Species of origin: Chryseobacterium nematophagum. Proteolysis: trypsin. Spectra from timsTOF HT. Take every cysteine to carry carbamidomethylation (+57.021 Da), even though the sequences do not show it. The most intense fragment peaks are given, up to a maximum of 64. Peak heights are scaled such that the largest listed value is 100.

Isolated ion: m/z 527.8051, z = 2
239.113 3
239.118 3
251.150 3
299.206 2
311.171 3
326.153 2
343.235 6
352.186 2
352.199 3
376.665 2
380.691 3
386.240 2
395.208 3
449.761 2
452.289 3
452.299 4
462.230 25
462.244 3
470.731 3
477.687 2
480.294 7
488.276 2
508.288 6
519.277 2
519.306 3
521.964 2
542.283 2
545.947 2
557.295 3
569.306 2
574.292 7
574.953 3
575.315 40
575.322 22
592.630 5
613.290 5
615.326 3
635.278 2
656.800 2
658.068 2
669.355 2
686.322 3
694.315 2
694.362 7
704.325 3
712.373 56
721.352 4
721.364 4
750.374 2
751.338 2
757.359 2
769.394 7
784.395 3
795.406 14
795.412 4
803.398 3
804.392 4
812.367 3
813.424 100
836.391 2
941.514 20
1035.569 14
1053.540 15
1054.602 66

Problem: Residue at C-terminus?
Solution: It is arginine (R).

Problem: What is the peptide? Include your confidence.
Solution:
* LKTHLTADR (confidence 99%)

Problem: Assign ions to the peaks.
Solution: internal TH at 239.113; internal HL at 251.150; b3 at 343.235; internal THL at 352.199; a4 at 452.299; y4 at 462.230; b4 at 480.294; y5 at 575.315; y6-H2O at 694.362; y6 at 712.373; y7-H2O at 795.412; y7 at 813.424; y8 at 941.514; precursor at 1054.602

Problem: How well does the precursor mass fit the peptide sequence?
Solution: The m/z should be 527.8038 in theory, so the error is +2.4 ppm.